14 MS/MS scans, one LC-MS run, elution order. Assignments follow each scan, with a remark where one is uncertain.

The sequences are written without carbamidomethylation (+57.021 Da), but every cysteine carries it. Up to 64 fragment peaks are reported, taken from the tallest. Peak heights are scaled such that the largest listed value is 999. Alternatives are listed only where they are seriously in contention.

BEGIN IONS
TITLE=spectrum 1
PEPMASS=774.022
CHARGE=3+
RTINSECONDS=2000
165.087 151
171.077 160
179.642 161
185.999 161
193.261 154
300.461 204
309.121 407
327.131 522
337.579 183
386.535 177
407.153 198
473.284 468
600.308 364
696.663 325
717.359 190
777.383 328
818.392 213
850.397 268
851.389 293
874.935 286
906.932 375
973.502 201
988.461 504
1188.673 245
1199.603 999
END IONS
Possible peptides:
- ESQYLM(ox)ESHPEQKEDIGQR	90%
Intensity explained: 58%
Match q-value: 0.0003
Assigned peaks: b3-H2O+ (327.13); y4+ (473.28); y10++ (600.31); y6+ (717.36); y14-CH4SO++ (818.39); y14++ (850.40); y15-CH4SO++ (874.94); y15++ (906.93); y8+ (973.50); y16++ (988.46); y10+ (1199.60)

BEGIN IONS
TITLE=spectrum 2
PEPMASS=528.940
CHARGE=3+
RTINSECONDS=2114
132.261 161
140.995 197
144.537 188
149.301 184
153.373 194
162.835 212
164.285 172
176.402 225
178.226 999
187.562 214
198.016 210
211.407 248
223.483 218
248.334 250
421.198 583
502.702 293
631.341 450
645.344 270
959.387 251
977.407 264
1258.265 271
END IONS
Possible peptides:
- HKLM(ox)EADIAIQGDK	60%
Assigned peaks: b7++ (421.20); y6+ (631.34)

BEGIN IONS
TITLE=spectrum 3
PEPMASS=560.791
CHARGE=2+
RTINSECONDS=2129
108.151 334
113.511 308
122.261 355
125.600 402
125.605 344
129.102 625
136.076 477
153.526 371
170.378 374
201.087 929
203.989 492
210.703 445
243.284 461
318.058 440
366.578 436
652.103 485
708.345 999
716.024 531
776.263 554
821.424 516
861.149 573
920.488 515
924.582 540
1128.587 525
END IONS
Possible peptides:
- AEVLNQYQR	90%
Intensity explained: 29%
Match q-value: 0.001
Assigned peaks: Imm-Y (136.08); b2+ (201.09); y5+ (708.35); y6+ (821.42); y7+ (920.49)

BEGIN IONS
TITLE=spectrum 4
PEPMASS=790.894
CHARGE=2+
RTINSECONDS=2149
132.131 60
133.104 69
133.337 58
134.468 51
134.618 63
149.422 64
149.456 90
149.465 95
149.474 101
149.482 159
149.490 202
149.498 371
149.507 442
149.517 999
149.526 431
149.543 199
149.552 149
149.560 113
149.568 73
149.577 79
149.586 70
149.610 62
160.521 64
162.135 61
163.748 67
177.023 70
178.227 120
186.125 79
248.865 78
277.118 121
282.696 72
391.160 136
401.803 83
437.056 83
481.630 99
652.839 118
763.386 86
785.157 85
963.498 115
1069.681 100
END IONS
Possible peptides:
- FENVQSLAAAHHEK	90%
Intensity explained: 10%
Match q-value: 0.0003
Assigned peaks: b2+ (277.12); b3+ (391.16); y12++ (652.84); y7+ (763.39); y9+ (963.50)

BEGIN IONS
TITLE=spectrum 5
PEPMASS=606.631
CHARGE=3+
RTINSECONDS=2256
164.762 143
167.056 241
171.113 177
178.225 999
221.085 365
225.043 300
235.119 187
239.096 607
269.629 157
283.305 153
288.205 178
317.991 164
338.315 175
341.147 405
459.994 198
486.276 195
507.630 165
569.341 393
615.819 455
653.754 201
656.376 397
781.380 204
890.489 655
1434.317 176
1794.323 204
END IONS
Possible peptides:
- GLSSQDPQDPHSPPSLR	90%
Intensity explained: 35%
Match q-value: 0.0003
Assigned peaks: b2+ (171.11); y2+ (288.21); int. QDP (341.15); y5+ (569.34); y11++ (615.82); y6+ (656.38); y8+ (890.49)

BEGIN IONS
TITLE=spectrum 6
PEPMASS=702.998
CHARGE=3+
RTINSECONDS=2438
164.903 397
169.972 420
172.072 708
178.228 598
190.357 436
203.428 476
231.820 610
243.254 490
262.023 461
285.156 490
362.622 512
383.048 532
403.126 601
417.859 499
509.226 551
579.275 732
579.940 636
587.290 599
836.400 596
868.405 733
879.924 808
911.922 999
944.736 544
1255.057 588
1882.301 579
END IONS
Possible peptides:
- NGLSPIHM(ox)AAQGDHLDCVR	60%
Assigned peaks: b2+ (172.07); b3+ (285.16); y15-CH4SO++ (836.40); y15++ (868.41); y16-CH4SO++ (879.92); y16++ (911.92)

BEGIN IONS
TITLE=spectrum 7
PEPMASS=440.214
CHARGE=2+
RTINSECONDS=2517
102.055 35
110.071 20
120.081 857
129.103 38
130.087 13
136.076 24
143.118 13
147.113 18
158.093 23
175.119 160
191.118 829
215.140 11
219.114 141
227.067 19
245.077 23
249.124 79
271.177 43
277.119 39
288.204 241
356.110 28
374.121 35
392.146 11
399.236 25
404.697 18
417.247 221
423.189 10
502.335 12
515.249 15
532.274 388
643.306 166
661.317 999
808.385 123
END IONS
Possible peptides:
- AFEDELR	99%
Intensity explained: 97%
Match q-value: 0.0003
Assigned peaks: Imm-E (102.06); Imm-F (120.08); y1-NH3+ (158.09); y1+ (175.12); a2+ (191.12); b2+ (219.11); int. ED-H2O (227.07); int. ED (245.08); int. FE-CO (249.12); y2-NH3+ (271.18); int. FE (277.12); y2+ (288.20); int. EDE-H2O (356.11); int. EDE (374.12); int. FED (392.15); y3-H2O+ (399.24); y6++ (404.70); y3+ (417.25); y4-NH3+ (515.25); y4+ (532.27); y5-H2O+ (643.31); y5+ (661.32); y6+ (808.39)

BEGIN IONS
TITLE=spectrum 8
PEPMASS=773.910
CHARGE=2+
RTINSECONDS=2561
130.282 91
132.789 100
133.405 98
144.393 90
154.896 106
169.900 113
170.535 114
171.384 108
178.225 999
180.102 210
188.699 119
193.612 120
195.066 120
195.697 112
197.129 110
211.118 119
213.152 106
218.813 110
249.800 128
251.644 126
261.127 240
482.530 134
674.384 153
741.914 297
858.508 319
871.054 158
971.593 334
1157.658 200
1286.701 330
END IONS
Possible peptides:
- LM(ox)EADIAIQGDKVK	90%
Intensity explained: 37%
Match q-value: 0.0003
Assigned peaks: b2-CH4SO+ (197.13); b2+ (261.13); y6+ (674.38); p-CH4SO++ (741.91); y8+ (858.51); y9+ (971.59); y11+ (1157.66); y12+ (1286.70)

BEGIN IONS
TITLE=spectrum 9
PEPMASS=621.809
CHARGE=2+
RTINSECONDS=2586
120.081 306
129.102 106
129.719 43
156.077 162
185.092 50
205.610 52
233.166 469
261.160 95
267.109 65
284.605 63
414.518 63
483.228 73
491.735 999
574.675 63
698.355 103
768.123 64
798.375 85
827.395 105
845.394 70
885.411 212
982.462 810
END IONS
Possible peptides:
- FLPSELRDEH	90%
Intensity explained: 80%
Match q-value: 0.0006
Assigned peaks: Imm-F (120.08); y1+ (156.08); int. PS (185.09); a2+ (233.17); b2+ (261.16); y2-H2O+ (267.11); y8++ (491.74); y6+ (798.38); y7+ (885.41); y8+ (982.46)

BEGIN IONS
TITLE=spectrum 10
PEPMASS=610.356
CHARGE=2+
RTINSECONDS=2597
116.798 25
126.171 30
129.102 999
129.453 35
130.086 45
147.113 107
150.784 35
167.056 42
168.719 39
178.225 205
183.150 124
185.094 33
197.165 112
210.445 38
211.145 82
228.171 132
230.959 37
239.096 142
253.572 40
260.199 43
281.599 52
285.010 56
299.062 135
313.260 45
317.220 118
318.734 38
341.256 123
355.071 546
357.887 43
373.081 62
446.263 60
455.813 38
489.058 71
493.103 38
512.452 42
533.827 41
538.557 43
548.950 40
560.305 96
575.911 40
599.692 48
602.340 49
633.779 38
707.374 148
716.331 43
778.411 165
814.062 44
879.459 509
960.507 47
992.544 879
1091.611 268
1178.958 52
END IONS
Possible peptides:
- KVITAFNEGLK	99%
Intensity explained: 60%
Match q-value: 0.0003
Assigned peaks: y1-H2O+ (129.10); y1-NH3+ (130.09); y1+ (147.11); b2-NH3+ (211.15); b2+ (228.17); y2+ (260.20); a3+ (313.26); y3+ (317.22); b3+ (341.26); y4+ (446.26); y5+ (560.31); y6+ (707.37); y7+ (778.41); y8+ (879.46); y9+ (992.54); y10+ (1091.61)

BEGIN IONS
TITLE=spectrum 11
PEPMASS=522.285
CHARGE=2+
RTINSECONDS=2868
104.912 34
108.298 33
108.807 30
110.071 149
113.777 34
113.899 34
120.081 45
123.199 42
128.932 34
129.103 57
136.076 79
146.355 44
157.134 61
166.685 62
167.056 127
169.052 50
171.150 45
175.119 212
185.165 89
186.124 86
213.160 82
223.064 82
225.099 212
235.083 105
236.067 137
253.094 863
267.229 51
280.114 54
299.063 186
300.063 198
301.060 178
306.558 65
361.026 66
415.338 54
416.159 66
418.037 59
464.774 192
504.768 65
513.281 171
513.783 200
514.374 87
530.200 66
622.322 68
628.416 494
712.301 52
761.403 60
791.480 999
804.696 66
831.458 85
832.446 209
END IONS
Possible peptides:
- DHYKPKQK	30%
Assigned peaks: Imm-H (110.07); y1-H2O+ (129.10); Imm-Y (136.08); a2+ (225.10); b2-H2O+ (235.08); b2+ (253.09); b3+ (416.16); y7++ (464.77); p-H2O++ (513.28); p-H2O++ isotope (513.78); y5+ (628.42); y6+ (791.48)

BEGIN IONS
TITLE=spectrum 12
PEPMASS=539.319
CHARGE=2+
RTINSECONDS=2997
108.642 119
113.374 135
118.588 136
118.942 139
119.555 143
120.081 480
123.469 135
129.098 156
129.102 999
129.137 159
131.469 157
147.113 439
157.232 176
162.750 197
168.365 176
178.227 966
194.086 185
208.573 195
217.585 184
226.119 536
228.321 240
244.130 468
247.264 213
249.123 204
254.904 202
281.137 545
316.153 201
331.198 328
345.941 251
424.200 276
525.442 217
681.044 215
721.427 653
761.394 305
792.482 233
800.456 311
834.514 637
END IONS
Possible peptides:
- DKIFINLSK	60%
Assigned peaks: Imm-F (120.08); y1-H2O+ (129.10); y1+ (147.11); b2-H2O+ (226.12); b2+ (244.13); y6+ (721.43); y7+ (834.51)

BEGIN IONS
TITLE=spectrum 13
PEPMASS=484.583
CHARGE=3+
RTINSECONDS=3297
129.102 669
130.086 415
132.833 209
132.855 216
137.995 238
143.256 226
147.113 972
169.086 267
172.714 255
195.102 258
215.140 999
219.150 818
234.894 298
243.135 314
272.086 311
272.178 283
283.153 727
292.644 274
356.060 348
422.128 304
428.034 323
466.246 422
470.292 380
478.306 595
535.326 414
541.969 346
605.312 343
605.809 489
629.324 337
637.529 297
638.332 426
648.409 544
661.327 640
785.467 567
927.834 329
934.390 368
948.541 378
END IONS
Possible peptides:
- LENM(ox)YHLFQLK	99%
Intensity explained: 39%
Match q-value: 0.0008
Assigned peaks: y1-H2O+ (129.10); y1-NH3+ (130.09); y1+ (147.11); a2+ (215.14); b2+ (243.14); y4+ (535.33); y9++ (605.31); y9++ isotope (605.81); y5+ (648.41); y6+ (785.47); y7+ (948.54)

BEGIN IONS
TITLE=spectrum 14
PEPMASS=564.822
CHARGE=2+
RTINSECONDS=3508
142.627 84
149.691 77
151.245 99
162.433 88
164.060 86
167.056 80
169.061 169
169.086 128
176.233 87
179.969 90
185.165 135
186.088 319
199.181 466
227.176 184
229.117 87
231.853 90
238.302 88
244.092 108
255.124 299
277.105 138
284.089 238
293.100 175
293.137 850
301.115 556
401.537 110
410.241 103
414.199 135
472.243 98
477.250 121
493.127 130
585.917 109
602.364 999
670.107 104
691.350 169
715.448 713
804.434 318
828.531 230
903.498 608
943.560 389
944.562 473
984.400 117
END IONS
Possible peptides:
- GQDLLGTVGIR	90%
Intensity explained: 39%
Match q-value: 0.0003
Assigned peaks: b2-NH3+ (169.06); b2+ (186.09); b3-NH3+ (284.09); b3+ (301.12); b4+ (414.20); y6+ (602.36); y7+ (715.45); y8+ (828.53); y9+ (943.56)
Further peaks fit a co-eluting peptide: IIVIVDCGIK (2+), giving b2+ (227.18); y4+ (477.25); y6+ (691.35); y7+ (804.43); y8+ (903.50)

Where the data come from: Enzymatic digestion was performed using trypsin. The instrument used was Orbitrap Fusion Lumos.